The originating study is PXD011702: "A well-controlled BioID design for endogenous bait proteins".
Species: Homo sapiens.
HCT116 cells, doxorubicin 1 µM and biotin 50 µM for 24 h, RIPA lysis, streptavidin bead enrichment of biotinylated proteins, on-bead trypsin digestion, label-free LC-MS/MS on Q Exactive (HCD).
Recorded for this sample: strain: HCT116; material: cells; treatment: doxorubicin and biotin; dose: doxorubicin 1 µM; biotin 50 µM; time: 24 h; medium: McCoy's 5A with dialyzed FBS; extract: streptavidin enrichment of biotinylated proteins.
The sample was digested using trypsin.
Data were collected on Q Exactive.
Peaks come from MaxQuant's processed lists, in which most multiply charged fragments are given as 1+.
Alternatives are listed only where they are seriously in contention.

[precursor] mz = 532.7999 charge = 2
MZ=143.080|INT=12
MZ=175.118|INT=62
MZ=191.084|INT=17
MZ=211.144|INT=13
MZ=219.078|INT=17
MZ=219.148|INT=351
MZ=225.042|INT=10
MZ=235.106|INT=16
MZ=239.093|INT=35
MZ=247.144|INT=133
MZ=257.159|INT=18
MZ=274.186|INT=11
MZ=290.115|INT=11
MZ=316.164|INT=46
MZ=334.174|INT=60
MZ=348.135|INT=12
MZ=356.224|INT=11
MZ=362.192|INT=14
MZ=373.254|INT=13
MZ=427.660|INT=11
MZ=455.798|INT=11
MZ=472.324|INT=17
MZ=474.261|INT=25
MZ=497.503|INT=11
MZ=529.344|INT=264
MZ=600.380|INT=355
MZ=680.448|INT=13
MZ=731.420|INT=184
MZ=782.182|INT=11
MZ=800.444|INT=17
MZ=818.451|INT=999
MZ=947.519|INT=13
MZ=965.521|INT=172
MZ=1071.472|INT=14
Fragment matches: y1 +R 175.118, y2 +V 274.186, y3 +V 373.254, y4 +V 472.324, y5 +G 529.344, y6 +A 600.380, y7 +M 731.420, y8 +S 818.451, y9 +F 965.521, b2 +VF 247.144, b3 +S 334.174, y2-NH3 257.159, y3-NH3 356.224, y8-H2O 800.444, y9-H2O++ 474.261, b3-H2O 316.164, a2 219.148, int(SM-CO) 191.084, int(SM) 219.078, int(FS) 235.106, int(SMA) 290.115
Leading candidate: VFSMAGVVVR
Confidence: 99%
Mods: none
Formula: C48H81N13O12S
Mass error: +0.4 ppm
Specificity: one end was not made by the enzyme
Order not shown by the fragments: none